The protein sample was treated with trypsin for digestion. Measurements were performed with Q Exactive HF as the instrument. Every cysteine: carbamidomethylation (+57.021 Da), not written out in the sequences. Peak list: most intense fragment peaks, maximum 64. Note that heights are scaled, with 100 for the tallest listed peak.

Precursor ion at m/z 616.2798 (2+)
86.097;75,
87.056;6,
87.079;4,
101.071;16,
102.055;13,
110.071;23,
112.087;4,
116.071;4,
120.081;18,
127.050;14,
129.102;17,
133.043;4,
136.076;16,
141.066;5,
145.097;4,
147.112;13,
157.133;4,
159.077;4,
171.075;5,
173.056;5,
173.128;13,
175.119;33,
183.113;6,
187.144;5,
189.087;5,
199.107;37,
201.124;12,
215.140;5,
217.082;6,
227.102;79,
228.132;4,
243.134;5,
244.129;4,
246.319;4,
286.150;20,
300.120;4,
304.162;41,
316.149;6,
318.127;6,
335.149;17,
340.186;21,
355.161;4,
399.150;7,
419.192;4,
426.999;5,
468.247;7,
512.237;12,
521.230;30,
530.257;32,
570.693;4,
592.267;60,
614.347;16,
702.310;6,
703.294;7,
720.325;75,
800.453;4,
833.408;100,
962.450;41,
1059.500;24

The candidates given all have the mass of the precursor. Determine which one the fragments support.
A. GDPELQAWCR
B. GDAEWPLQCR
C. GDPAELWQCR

The peptide is GDPELQAWCR (A). Matched b and y ions stand at 12 for A, 5 for B and 6 for C.

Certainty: 99%
Interpreted peaks:
- 86.097: L/I immonium
- 101.071: Q immonium
- 102.055: E immonium
- 112.087: R-NH3 immonium
- 133.043: C(cam) immonium
- 173.056: b2
- 175.119: y1
- 199.107: int. PE-CO
- 215.140: int. EL-CO
- 227.102: int. PE
- 243.134: int. EL
- 318.127: y2-NH3
- 335.149: y2
- 340.186: int. PEL
- 399.150: b4
- 468.247: int. PELQ
- 512.237: b5
- 521.230: y3
- 530.257: y8(2+)
- 592.267: y4
- 703.294: y5-NH3
- 720.325: y5
- 833.408: y6
- 962.450: y7
- 1059.500: y8